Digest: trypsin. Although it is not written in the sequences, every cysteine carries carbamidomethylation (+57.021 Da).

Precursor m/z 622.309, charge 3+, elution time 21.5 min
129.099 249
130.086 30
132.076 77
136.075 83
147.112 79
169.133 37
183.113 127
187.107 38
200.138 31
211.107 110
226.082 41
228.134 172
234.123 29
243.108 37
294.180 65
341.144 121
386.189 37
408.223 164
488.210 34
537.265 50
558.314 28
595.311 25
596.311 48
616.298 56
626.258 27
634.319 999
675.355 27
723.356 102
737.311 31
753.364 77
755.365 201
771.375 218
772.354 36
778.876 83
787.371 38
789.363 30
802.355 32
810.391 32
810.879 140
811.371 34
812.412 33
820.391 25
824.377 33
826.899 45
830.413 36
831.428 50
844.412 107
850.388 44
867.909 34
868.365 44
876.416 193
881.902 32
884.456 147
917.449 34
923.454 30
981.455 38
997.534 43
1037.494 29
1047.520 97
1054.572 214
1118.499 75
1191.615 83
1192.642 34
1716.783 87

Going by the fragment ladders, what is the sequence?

Precursor m/z = 622.309, charge = 3+, neutral mass = 1863.905 Da.

y ladder, starting at 19.018 for water plus a proton, read from the C-terminus:
y1 147.112: +128.094 = K
y2 294.180: +147.068 = F
y3 408.223: +114.043 = N
y4 537.265: +129.042 = E
y5 634.319: +97.054 = P
y6 771.375: +137.056 = H
y7 884.456: +113.081 = L/I
y8 997.534: +113.078 = L/I
y9 1054.572: +57.038 = G
y10 1191.615: +137.043 = H
Spacing between the final y ion and MH+: 673.30 = a gap (residues unknown)

Reading the b ions from the N-terminus, with a proton (1.007) as the start:
b2 228.134: +227.127 = a mass that would fit A + R, or L/I + N, or Q + V
b? 868.365: +640.231 = a gap (residues unknown)
b? 981.455: +113.090 = L/I

From b 228.134, y 1191.615 and the neutral mass: 446.17 = a gap (residues unknown)

Partial sequence: <227.127><446.17>HGLLHPENFK. Each L may be isoleucine.

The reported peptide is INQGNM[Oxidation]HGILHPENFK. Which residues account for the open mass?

- IN: calculated 227.127, observed 227.127
- QGNM[Oxidation]: calculated 446.158, observed 446.17
Peptide mass: 1863.905 Da (calculated).

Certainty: confident, 99%
Annotated peaks:
130.086  y1-NH3
147.112  y1
200.138  a2
211.107  b2-NH3
228.134  b2
243.108  internal-NQ
294.180  y2
341.144  internal-PEN
386.189  y6++
408.223  y3
488.210  internal-PENF
537.265  y4
596.311  y10++
616.298  b11++
634.319  y5
753.364  y6-H2O
755.365  y13++
771.375  y6
810.391  y14-H2O++
810.879  y14-NH3++
844.412  y15-CH4SO++
867.909  y15-NH3++
868.365  b8
876.416  y15++
884.456  y7
981.455  b9
997.534  y8
1054.572  y9
1191.615  y10